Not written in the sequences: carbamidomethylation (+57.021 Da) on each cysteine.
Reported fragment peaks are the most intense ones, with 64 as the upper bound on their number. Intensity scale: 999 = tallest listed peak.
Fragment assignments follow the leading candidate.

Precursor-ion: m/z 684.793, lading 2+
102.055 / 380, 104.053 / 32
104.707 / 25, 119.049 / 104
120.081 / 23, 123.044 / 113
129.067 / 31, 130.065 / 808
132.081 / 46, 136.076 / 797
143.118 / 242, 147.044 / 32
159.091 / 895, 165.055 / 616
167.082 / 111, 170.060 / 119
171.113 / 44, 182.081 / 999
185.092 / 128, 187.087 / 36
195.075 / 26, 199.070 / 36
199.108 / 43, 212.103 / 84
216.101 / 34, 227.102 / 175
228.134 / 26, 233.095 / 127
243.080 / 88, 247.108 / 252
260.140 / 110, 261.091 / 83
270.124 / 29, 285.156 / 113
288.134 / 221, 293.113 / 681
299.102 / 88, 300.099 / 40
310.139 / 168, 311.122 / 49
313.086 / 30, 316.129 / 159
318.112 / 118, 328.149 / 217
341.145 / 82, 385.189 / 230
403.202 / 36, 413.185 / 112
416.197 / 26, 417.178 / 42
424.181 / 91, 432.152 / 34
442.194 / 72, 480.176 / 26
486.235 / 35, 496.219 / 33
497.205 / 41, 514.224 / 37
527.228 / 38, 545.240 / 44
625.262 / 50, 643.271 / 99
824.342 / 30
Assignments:
a1	102.055
M immonium	104.053
Y immonium	136.076
internal-GI-CO	143.118
W immonium	159.091
internal-GI	171.113
y1	182.081
internal-PE-CO	199.108
internal-NP	212.103
internal-PE	227.102
internal-IN	228.134
a2	233.095
b2-H2O	243.080
internal-TW-CO	260.140
b2	261.091
internal-TW-H2O	270.124
internal-GIN	285.156
internal-TW	288.134
y2-H2O	293.113
b3-H2O	300.099
internal-PET-H2O	310.139
y2	311.122
internal-WE	316.129
b3	318.112
internal-PET	328.149
internal-NPE	341.145
b4-H2O	413.185
internal-MGIN	416.197
internal-ETW	417.178
internal-NPET	442.194
y3	497.205
b5-H2O	527.228
b5	545.240
b6-NH3	625.262
internal-PETWE	643.271
y6	824.342
Likeliest peptide: EMGINPETWEY
Estimated probability: 99%
Mods: none
Chemical formula: C61H85N13O21S
Monoisotopic mass: 1367.5704 Da
Share of listed intensity explained: 67%
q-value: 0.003
Species: Escherichia coli

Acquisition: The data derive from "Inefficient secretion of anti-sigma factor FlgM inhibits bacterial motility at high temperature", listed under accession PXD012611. The sample analysed here came from Escherichia coli. The sample: run type: fraction series; material: cells; pool: peptides of all growth temperatures (37°C and 42°C); extract: high pH reversed-phase peptide fraction. enzyme=trypsin. Spectra were acquired on Q Exactive.